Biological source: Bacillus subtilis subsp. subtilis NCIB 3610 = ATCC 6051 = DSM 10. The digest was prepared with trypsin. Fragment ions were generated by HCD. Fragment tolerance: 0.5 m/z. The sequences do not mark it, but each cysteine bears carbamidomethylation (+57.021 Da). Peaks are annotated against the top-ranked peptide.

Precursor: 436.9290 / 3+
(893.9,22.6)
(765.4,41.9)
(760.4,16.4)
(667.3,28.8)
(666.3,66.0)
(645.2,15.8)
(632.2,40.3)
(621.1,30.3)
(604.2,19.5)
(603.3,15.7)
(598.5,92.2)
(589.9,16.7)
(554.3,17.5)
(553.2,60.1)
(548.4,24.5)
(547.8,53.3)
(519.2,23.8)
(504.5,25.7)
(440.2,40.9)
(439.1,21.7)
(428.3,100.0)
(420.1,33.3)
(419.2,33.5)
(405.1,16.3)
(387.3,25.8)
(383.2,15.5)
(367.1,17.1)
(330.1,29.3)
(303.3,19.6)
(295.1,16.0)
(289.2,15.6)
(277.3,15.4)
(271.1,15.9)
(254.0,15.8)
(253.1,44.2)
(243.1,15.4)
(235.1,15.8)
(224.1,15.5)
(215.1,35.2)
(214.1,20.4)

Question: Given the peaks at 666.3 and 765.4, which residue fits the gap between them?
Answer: Gap: 99.1 | Match: valine (V) | Residue mass: 99.1

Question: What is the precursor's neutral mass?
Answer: 1307.765 Da [(m/z − 1.00728) × 3].

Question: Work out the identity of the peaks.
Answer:
215.1	b2
277.3	y4²⁺
303.3	y2
383.2	y6²⁺
440.2	y3
504.5	y8²⁺
547.8	y9²⁺
553.2	y4
554.3	y4 M+1
598.5	y10²⁺
666.3	y5
667.3	y5 M+1
765.4	y6

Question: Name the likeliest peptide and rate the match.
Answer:
* ITSNQVILHKR [firm]

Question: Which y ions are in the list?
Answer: y2, y3, y4, y5, y6, y8, y9 and y10.

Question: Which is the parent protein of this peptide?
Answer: Plipastatin synthase subunit E (ppsE, O31827), residues 1269 to 1279.

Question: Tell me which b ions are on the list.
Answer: b2.